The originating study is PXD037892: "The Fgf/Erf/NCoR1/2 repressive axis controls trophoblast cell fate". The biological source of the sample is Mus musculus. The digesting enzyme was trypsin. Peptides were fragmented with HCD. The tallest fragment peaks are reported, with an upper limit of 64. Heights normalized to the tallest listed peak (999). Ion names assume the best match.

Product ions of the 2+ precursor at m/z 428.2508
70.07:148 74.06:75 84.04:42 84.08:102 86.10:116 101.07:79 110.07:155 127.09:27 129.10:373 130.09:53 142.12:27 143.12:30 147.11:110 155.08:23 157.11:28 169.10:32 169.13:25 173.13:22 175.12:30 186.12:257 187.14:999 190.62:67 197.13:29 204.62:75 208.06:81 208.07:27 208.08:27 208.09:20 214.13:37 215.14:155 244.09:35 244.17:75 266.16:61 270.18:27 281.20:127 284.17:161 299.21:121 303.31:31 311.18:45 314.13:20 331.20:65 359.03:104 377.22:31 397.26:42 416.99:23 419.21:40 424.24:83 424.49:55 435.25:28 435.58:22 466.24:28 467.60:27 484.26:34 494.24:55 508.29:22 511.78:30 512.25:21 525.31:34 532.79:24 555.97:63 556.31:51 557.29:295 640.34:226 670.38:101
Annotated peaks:
- 147.11: y1
- 244.17: y2
- 331.20: y3
- 557.29: y5
- 670.38: y6
- 186.12: b2
- 299.21: b3
- 129.10: y1-H2O
- 130.09: y1-NH3
- 169.10: b2-NH3
- 281.20: b3-H2O
- 314.13: int PES
- 70.07: immonium P
- 84.04: immonium E-H2O
- 84.08: immonium K-NH3
- 86.10: immonium L/I
Shortlist:
1. GKLPESPK (98%)
Modifications: none
Theoretical neutral mass: 854.4862 Da
Matched intensity: 37%
Bond coverage: 5 of 7
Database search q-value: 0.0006
Protein: Nucleolar transcription factor 1 (Ubtf, P25976)
Protein's organism: Mus musculus
Neutral mass: 854.487 Da